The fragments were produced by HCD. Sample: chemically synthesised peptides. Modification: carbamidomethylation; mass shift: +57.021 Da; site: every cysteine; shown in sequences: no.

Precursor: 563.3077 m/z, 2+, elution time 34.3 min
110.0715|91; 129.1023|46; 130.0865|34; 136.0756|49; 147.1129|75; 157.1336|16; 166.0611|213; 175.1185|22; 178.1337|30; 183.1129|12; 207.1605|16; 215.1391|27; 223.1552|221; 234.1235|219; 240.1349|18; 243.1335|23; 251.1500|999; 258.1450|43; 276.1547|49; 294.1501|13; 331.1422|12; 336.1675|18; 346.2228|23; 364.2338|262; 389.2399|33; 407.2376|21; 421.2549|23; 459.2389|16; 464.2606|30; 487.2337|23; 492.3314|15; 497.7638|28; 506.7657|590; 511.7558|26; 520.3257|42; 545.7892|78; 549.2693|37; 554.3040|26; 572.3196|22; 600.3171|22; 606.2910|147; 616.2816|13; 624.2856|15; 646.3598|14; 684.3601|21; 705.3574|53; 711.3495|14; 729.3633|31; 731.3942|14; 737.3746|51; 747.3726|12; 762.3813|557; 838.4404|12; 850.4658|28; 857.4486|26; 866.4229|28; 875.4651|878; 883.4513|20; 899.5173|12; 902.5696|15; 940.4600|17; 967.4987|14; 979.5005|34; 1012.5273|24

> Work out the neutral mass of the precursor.
Evaluating 2 × (m/z − 1.00728) gives 1124.601 Da.

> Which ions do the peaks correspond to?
{"y1 +K": 147.1129, "y2 +E": 276.1547, "y3 +L": 389.2399, "y4 +C": 549.2693, "y5 +G": 606.2910, "y6 +V": 705.3574, "y7 +G": 762.3813, "y8 +L": 875.4651, "y9 +H": 1012.5273, "y9++": 506.7657, "b2 +LH": 251.1500, "b3 +L": 364.2338, "b4 +G": 421.2549, "b5 +V": 520.3257, "b7 +GC": 737.3746, "b8 +L": 850.4658, "b9 +E": 979.5005, "y1-H2O": 129.1023, "y1-NH3": 130.0865, "y2-H2O": 258.1450, "y8-H2O": 857.4486, "y9-H2O++": 497.7638, "b3-H2O": 346.2228, "a2": 223.1552, "a5": 492.3314, "precursor-H2O++": 554.3040, "internal LE-CO": 215.1391, "internal LE": 243.1335, "internal GCL": 331.1422, "internal HLGV": 407.2376, "H immonium": 110.0715}

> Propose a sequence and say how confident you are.
LHLGVGCLEK (prob. 99%)

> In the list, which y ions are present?
y1, y2, y3, y4, y5, y6, y7, y8 and y9.

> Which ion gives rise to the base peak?
Identity of m/z 251.1500: b2 - the first 2 residues (LH), charge 1+.

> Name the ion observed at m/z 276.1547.
The ion y2 accounts for m/z 276.1547: the last 2 residues (EK), charge 1+.

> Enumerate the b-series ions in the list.
b2, b3, b4, b5, b7, b8 and b9.